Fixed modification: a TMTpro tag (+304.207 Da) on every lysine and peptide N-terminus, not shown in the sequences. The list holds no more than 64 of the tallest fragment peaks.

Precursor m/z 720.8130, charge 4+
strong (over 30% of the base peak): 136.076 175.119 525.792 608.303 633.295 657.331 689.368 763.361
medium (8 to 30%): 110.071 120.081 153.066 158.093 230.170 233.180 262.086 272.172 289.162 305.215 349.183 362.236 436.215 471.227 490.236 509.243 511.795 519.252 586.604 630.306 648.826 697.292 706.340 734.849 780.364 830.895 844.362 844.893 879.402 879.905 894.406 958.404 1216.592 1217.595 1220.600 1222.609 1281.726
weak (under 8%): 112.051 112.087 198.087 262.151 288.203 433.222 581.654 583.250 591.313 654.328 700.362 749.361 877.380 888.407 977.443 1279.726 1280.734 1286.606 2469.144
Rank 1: GPPSRGGHMDDGGYSM(+15.99)NFNM(+15.99)SSSR, probability 0.99
Chemical formula: C110[13C]7H179N35[15N]2O42S3 | Monoisotopic mass: 2879.2346 Da | Error: -4.1 ppm | Intensity explained: 55% | Bond coverage: 17 of 23 | Order not shown by the fragments: P2-H8
Labelled peaks:
136.076 → immonium Y
763.361 → b13 2+
175.119 → y1
525.792 → b8 2+
633.295 → y6-CH4SO
120.081 → immonium F
436.215 → y4
894.406 → y8-CH4SO
706.340 → b11 2+
490.236 → b12 3+
780.364 → y7-CH4SO
509.243 → b13 3+
362.236 → b1
697.292 → y6
734.849 → b12 2+
110.071 → immonium H
519.252 → y5-CH4SO
471.227 → b11 3+
879.905 → b15-H2O 2+ 13C
648.826 → b10 2+
158.093 → y1-NH3
958.404 → y8
349.183 → y3
305.215 → cleaved tag
262.086 → internal M(+15.99)N
844.362 → y7
879.402 → b15-H2O 2+
844.893 → b14 2+
591.313 → b9 2+
583.250 → y5
112.087 → immonium R-NH3
262.151 → y2
888.407 → b15 2+

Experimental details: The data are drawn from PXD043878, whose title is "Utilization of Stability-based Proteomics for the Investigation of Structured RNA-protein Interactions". The material is from Homo sapiens. Digested with trypsin. These are HCD spectra acquired on Orbitrap Exploris 480.